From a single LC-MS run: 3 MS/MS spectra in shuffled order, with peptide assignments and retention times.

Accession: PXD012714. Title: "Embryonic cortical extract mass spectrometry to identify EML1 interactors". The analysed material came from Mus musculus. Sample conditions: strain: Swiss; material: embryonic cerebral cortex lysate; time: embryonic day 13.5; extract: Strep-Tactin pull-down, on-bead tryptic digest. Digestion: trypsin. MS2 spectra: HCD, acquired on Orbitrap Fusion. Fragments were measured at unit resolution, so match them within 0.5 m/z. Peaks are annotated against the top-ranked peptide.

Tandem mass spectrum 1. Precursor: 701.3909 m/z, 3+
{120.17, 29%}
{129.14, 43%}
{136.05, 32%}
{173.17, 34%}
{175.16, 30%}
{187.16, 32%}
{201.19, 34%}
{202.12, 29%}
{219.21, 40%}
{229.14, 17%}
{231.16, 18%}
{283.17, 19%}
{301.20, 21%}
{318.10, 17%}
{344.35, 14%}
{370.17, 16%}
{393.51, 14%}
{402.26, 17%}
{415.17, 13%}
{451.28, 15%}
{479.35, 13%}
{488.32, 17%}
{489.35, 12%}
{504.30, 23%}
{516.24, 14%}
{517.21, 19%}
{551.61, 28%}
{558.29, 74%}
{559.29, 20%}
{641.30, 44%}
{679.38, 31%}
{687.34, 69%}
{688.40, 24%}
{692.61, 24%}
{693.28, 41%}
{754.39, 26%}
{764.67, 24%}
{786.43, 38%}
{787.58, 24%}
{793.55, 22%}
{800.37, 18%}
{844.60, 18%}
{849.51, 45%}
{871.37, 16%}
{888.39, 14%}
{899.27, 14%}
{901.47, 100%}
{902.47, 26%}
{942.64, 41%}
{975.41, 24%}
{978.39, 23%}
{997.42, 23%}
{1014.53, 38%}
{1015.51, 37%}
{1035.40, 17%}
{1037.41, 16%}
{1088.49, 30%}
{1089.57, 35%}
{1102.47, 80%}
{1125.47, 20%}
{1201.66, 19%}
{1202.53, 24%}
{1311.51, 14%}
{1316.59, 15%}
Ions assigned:
mz,ion
129.14,y1-18
344.35,y6^2+
402.26,y3
451.28,y8^2+
479.35,b9-18^2+
488.32,b9^2+
517.21,b5
558.29,y5
559.29,y5 isotope
687.34,y6
688.40,y6 isotope
786.43,y7
787.58,y7 isotope
793.55,y14^2+
871.37,b8-17
888.39,b8
901.47,y8
902.47,y8 isotope
942.64,y17^2+
975.41,b9
978.39,b18^2+ or y18^2+
1014.53,y9
1088.49,b10
1201.66,b11
1316.59,b12
Peptide: FAANINKESIIDVEGVVRK
Posterior probability: 0.99
Not ruled out: -
Recorded at 49.1 min

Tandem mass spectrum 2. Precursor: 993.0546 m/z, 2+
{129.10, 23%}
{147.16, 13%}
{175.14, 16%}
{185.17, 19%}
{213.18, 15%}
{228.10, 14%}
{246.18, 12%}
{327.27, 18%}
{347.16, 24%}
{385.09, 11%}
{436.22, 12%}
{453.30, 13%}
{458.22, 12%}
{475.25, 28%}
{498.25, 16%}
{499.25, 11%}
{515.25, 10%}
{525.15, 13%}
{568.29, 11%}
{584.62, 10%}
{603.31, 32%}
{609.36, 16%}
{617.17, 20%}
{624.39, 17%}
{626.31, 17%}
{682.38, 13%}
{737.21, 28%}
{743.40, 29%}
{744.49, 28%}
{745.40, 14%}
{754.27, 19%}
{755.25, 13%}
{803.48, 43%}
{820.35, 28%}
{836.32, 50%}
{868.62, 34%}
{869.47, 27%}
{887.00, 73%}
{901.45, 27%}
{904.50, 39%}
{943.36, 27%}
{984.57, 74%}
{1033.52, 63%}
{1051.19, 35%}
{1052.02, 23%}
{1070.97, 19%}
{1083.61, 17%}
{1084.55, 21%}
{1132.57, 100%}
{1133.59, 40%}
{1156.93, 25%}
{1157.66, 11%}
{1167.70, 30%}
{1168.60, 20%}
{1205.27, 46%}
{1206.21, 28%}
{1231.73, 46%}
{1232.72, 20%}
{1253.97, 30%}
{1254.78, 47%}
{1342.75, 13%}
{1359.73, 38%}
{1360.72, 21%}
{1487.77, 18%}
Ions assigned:
mz,ion
129.10,y1-18
147.16,y1
185.17,a2
213.18,b2
228.10,y2-18
246.18,y2
327.27,b3
347.16,y3
458.22,y4-17
475.25,y4
498.25,b5
603.31,y5
609.36,b6-17
626.31,b6
754.27,b7
803.48,y7
836.32,b8-17
887.00,y16^2+
904.50,y8
1033.52,y9
1132.57,y10
1133.59,y10 isotope
1231.73,y11
1232.72,y11 isotope
1342.75,y12-17
1359.73,y12
1360.72,y12 isotope
1487.77,y13
Peptide: VLNGNQQVVETSLKQTVK
Posterior probability: 0.99
Not ruled out: -
Recorded at 31.3 min

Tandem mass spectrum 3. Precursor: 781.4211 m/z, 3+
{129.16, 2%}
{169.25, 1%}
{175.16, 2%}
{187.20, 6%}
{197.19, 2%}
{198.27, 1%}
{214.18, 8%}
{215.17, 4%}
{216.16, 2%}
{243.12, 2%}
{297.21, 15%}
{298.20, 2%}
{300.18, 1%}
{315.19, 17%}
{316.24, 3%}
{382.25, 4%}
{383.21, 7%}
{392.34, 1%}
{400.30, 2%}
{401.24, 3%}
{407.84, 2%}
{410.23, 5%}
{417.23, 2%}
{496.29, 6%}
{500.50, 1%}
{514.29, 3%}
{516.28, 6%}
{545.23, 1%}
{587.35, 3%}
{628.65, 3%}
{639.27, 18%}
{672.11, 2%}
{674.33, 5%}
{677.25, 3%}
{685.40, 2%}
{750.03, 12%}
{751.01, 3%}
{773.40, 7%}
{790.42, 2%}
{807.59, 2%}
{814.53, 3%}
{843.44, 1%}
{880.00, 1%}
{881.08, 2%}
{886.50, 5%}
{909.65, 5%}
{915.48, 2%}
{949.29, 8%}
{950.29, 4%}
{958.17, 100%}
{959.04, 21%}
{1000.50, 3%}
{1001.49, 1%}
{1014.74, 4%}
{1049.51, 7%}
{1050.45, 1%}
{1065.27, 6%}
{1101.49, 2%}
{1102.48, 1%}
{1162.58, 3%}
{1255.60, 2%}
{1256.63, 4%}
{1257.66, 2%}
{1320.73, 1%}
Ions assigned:
mz,ion
214.18,b2
297.21,b3-18
315.19,b3
400.30,a4
410.23,b4-18
639.27,y18^3+
750.03,y14^2+
807.59,y15^2+
814.53,y7
909.65,y17^2+
949.29,y18-18^2+
958.17,y18^2+
1014.74,y19^2+
1065.27,y20^2+
Peptide: VNTIPGFDGVVKDADEAVRIAR
Posterior probability: 0.99
Not ruled out: -
Recorded at 68.4 min